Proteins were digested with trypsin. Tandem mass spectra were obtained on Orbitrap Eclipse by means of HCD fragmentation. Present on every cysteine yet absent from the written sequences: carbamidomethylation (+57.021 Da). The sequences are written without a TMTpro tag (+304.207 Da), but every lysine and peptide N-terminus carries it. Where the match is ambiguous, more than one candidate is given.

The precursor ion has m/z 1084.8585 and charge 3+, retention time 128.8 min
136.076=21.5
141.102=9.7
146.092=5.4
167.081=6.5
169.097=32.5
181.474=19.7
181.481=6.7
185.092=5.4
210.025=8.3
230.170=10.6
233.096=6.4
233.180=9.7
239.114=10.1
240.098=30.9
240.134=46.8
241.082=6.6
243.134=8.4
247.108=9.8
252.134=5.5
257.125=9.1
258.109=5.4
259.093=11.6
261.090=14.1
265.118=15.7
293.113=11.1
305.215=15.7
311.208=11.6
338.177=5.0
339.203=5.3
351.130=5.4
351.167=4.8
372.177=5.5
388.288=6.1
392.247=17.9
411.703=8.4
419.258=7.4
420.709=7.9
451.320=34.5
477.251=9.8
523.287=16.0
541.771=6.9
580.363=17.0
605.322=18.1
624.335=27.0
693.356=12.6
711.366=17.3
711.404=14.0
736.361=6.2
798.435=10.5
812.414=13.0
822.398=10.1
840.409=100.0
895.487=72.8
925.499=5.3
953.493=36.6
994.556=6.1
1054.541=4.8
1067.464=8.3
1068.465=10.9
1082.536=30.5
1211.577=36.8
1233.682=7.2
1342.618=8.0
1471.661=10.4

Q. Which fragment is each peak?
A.
y1	451.320
y2	580.363
y3	711.404
y4	798.435
y5	895.487
y6	994.556
y9	1233.682
b1	392.247
b2	523.287
b3	624.335
b4	711.366
b5	840.409
b6	953.493
b7	1082.536
b8	1211.577
b9	1342.618
b10	1471.661
b4-H2O	693.356
b5-H2O	822.398
a5	812.414
a6	925.499
a7	1054.541
internal PA-CO	141.102
internal PS-H2O	167.081
internal PA	169.097
internal PS	185.092
internal MT	233.096
internal EQ-H2O	240.098
internal PAA	240.134
internal EE-H2O	241.082
internal EL	243.134
internal QQ	257.125
internal EQ	258.109
internal EE	259.093
internal EM	261.090
internal EY-CO	265.118
internal EY	293.113
internal PAAV	339.203
internal ELE	372.177
Y immonium	136.076
intact tag	305.215

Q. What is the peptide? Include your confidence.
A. {"SMTSELEEMEYEQQPAAVPSMEK": "99%"}